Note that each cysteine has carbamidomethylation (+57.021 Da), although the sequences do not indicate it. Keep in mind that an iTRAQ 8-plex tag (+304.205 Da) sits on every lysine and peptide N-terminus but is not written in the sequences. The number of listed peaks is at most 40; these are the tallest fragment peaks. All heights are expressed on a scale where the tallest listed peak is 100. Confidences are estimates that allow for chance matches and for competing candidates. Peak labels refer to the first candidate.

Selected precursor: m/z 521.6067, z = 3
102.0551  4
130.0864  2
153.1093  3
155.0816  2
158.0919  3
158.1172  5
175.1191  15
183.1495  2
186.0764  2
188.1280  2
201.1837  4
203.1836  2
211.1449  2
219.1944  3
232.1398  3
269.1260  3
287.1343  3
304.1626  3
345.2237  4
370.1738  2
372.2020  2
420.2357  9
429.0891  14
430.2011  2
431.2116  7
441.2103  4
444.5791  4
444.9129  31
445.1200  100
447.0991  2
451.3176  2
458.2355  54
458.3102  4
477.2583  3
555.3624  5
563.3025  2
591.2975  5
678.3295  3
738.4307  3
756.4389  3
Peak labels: 175.1191 y1 +R | 232.1398 y2 +G | 345.2237 y3 +I | 458.3102 y4 +L | 555.3624 y5 +P | 756.4389 y7 +NS | 420.2357 b1 +D | 477.2583 b2 +G | 591.2975 b3 +N | 678.3295 b4 +S | 158.0919 y1-NH3 | 738.4307 y7-H2O | 563.3025 a3 | 102.0551 E immonium
Rank 1: DGNSENSPLIGR, probability 0.99
PTMs: only the fixed ones; Mass error: -1.3 ppm; Bonds covered: 10 of 11; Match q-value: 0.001; Precursor neutral mass: 1561.798 Da

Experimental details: Organism(s): Rattus rattus. Experimental condition: material: INS-1E insulinoma cells; strain: INS-1E. The peptides come from proteins digested with trypsin. Note that the data were acquired on LTQ Orbitrap Velos with HCD fragmentation.